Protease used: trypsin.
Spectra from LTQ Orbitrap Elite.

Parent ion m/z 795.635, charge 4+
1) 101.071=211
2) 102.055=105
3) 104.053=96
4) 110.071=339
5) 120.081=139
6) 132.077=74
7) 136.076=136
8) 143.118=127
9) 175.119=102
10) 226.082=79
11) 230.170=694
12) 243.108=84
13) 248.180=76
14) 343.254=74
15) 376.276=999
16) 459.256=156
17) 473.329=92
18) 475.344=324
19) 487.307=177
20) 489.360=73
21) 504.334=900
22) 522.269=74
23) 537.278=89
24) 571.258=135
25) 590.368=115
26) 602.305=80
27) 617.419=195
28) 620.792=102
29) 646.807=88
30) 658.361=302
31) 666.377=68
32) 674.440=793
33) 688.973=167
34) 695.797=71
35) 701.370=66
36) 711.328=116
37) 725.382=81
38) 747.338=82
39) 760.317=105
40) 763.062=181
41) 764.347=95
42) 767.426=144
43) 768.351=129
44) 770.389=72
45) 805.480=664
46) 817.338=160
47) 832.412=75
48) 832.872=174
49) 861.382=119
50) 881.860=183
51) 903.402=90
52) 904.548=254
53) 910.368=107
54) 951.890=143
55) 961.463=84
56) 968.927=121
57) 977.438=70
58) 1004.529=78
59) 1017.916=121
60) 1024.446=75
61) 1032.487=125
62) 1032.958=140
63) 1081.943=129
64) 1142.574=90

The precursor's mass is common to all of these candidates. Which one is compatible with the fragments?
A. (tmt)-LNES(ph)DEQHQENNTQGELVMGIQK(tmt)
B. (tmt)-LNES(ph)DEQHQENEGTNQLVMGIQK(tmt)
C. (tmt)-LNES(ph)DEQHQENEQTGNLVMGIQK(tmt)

Answer: B

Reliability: 0.98
Peak identities: 101.07 Q immonium | 102.06 E immonium | 104.05 M immonium | 110.07 H immonium | 230.17 intact tag | 243.11 int NQ | 343.25 b1 | 376.28 y1 | 487.31 y2-NH3 | 504.33 y2 | 617.42 y3 | 646.81 b9-H3PO4++ | 674.44 y4 | 695.80 b9++ | 711.33 b10-H3PO4++ | 760.32 b10++ | 768.35 b11-H3PO4++ | 770.39 b5-H3PO4 | 805.48 y5 | 817.34 b11++ | 832.87 b12-H3PO4++ | 861.38 b13-H3PO4++ | 881.86 b12++ | 904.55 y6 | 910.37 b13++ | 951.89 b14-H2O++ | 968.93 b15-H3PO4++ | 1017.92 b15++ | 1032.96 b16-H3PO4++ | 1081.94 b16++